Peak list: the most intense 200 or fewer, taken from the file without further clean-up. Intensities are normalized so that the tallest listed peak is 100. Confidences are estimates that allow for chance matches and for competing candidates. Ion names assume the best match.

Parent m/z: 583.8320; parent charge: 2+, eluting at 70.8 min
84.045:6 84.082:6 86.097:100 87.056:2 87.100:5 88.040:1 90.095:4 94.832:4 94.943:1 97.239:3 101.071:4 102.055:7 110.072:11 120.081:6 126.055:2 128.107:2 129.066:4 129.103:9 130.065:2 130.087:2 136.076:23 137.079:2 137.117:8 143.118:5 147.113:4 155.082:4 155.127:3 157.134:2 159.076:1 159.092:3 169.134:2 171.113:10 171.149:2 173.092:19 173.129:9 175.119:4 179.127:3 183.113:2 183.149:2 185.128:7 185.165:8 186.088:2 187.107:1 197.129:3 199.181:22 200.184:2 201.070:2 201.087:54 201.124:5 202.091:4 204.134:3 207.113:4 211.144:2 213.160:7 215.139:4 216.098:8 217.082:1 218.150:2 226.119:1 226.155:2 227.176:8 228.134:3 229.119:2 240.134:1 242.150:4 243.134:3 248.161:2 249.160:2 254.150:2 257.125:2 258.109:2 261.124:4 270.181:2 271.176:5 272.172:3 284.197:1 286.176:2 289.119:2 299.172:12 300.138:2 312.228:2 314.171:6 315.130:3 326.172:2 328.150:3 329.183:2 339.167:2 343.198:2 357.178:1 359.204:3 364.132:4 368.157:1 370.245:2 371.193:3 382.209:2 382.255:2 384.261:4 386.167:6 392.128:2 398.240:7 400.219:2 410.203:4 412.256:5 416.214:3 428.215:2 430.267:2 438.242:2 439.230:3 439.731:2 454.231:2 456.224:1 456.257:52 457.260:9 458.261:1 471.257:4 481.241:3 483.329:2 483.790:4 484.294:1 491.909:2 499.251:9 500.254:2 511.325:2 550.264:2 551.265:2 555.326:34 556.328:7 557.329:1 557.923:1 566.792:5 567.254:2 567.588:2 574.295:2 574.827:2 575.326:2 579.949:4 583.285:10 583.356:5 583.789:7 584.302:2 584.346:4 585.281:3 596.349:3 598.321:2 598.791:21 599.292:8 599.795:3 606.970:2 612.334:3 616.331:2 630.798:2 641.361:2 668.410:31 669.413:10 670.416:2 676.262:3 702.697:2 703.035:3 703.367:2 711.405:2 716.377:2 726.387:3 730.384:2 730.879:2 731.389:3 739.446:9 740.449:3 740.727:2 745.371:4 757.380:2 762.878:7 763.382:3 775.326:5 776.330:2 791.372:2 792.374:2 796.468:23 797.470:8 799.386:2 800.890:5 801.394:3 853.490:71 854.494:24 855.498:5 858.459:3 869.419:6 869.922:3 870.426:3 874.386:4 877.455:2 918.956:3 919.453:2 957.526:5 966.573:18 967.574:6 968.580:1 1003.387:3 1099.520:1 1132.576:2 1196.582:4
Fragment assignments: 175.12 -> y1 +R, 272.17 -> y2 +P, 359.20 -> y3 +S, 456.26 -> y4 +P, 555.33 -> y5 +V, 668.41 -> y6 +I, 739.45 -> y7 +A, 796.47 -> y8 +G, 853.49 -> y9 +G, 966.57 -> y10 +I, 483.79 -> y10++, 201.09 -> b2 +AE, 314.17 -> b3 +I, 371.19 -> b4 +G, 428.22 -> b5 +G, 499.25 -> b6 +A, 612.33 -> b7 +I, 711.41 -> b8 +V, 438.24 -> y4-H2O, 439.23 -> y4-NH3, 410.20 -> b5-H2O, 481.24 -> b6-H2O, 173.09 -> a2, 286.18 -> a3, 343.20 -> a4, 400.22 -> a5, 471.26 -> a6, 574.83 -> parent-H2O++, 101.07 -> int(GA-CO), 129.07 -> int(GA), 143.12 -> int(IG-CO), 157.13 -> int(AI-CO), 169.13 -> int(VP-CO), 171.11 -> int(IG), 185.13 -> int(AI), 185.17 -> int(IV-CO), 186.09 -> int(GGA), 197.13 -> int(VP), 213.16 -> int(IV), 215.14 -> int(EI-CO), 228.13 -> int(IGG), 242.15 -> int(GAI), 243.13 -> int(EI), 284.20 -> int(AIV), 299.17 -> int(IGGA), 357.18 -> int(EIGG), 84.05 -> imm E-H2O, 86.10 -> imm L/I, 102.06 -> imm E, 87.10 -> imm L/I iso1, 202.09 -> b2 iso1, 457.26 -> y4 iso1, 458.26 -> y4 iso2, 484.29 -> y10++ iso1, 500.25 -> b6 iso1, 556.33 -> y5 iso1, 557.33 -> y5 iso2, 575.33 -> parent-H2O++ iso1, 669.41 -> y6 iso1, 670.42 -> y6 iso2, 740.45 -> y7 iso1, 797.47 -> y8 iso1, 854.49 -> y9 iso1, 855.50 -> y9 iso2, 967.57 -> y10 iso1, 968.58 -> y10 iso2
Best candidate: AEIGGAIVPSPR
Confidence: confident, 99%
Chemical formula: C51H87N15O16 | Calculated monoisotopic mass: 1165.6455 Da | Precursor mass error: +3.4 ppm | Protein match: LD47970p (anon-WO0172774.58, Q9VTZ7) | Neutral mass: 1165.649 Da | Order not shown by the fragments: A1-E2

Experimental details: The analysed material came from Drosophila melanogaster. Experimental condition: strain: S2R+; material: cells; silac mix: Hakai knockdown (heavy) vs lacZ control knockdown (light), forward. The proteins had been digested by trypsin. Instrument: Q Exactive Plus, HCD.